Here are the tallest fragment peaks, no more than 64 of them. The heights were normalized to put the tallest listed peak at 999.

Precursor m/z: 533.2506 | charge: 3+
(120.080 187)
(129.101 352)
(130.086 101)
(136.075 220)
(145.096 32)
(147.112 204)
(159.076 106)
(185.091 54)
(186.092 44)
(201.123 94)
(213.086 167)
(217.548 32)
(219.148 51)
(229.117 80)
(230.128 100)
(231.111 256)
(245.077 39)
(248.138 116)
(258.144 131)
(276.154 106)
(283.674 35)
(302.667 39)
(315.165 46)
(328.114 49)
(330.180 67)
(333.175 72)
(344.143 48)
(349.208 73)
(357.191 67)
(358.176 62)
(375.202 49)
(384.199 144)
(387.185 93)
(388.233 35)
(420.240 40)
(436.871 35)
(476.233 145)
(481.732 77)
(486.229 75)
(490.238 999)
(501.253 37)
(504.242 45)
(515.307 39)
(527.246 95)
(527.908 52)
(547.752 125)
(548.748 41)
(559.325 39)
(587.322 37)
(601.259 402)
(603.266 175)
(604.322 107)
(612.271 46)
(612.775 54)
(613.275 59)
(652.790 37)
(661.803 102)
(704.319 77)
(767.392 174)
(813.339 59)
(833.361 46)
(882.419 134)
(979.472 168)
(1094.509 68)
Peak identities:
- 120.08: immonium F
- 129.10: y1-H2O
- 130.09: y1-NH3
- 136.08: immonium Y
- 147.11: y1
- 185.09: DP-CO internal
- 201.12: VE-CO internal
- 213.09: DP internal
- 229.12: VE internal
- 245.08: ED internal
- 248.14: a2
- 258.14: y2-H2O
- 276.15: y2
- 302.67: y5^2
- 328.11: DPD internal
- 344.14: VED internal
- 357.19: b3-H2O
- 358.18: b3-NH3
- 375.20: b3
- 384.20: y6^2
- 387.19: y3-H2O
- 476.23: y4
- 481.73: y8-NH3^2
- 486.23: b4-H2O
- 490.24: y8^2
- 504.24: b4
- 527.25: parent-H2O^3
- 547.75: y9^2
- 601.26: b5-H2O
- 603.27: y10-H2O^2
- 604.32: y5
- 612.27: y10^2
- 612.78: y10^2 M+1
- 613.28: y10^2 M+2
- 652.79: b11-H2O^2
- 661.80: b11^2
- 704.32: PDYKAE internal
- 767.39: y6
- 813.34: b7-H2O
- 882.42: y7
- 979.47: y8
- 1094.51: y9
Top candidate: QFVEDPDYKAEEK [secure]
Calculated mass: 1596.7308 Da; Precursor mass error: -0.5 ppm; Matched intensity: 81%; Neutral mass: 1596.730 Da; Residues the ladder does not order: Q1-V3, A10-E11

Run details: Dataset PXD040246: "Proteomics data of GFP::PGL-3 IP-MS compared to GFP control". The sample under study is from Caenorhabditis elegans. Experimental condition: material: embryos; treatment: heat stress (26 °C); extract: GFP-Trap immunoprecipitation. Cleaved with trypsin. Peptides were fragmented with HCD and the spectra were recorded on Orbitrap Exploris 480.